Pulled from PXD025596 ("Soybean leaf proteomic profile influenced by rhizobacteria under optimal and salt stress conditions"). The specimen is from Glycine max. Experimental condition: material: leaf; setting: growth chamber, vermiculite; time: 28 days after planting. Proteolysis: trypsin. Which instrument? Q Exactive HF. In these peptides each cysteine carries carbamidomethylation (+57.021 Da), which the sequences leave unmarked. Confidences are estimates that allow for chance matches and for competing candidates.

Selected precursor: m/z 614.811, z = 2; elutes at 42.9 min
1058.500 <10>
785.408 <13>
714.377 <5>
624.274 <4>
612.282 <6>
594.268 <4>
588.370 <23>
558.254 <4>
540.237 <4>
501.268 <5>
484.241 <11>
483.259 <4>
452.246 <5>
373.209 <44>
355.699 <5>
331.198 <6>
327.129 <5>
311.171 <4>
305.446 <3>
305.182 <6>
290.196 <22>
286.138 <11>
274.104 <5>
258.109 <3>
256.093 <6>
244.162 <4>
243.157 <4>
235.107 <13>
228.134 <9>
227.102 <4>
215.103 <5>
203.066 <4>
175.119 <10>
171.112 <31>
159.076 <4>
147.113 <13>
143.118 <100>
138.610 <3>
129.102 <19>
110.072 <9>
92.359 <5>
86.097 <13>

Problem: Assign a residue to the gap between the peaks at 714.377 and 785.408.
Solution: A residue mass of 71.037, that of alanine (A), matches the observed gap of 71.031.

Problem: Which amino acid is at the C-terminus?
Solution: Lysine, K.

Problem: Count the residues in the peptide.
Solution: 12 residues long.

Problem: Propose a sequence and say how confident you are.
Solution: AVDSAANVQPEK - high

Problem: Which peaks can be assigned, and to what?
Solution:
147.113  y1
373.209  y3
501.268  y4
714.377  y6
785.408  y7
1058.500  y10
171.112  b2
286.138  b3
129.102  y1-H2O
483.259  y4-H2O
484.241  y4-NH3
143.118  a2
159.076  internal-SA
203.066  internal-DS
215.103  internal-VD
227.102  internal-PE
228.134  internal-VQ
256.093  internal-DSA-H2O
274.104  internal-DSA

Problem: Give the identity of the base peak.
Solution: m/z 143.118 is labelled a2, which refers to the first 2 residues (AV), charge 1+, minus CO.

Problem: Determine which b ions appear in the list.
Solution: b2 and b3.

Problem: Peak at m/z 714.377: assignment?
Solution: What appears at m/z 714.377 is y6, namely the last 6 residues (NVQPEK), charge 1+.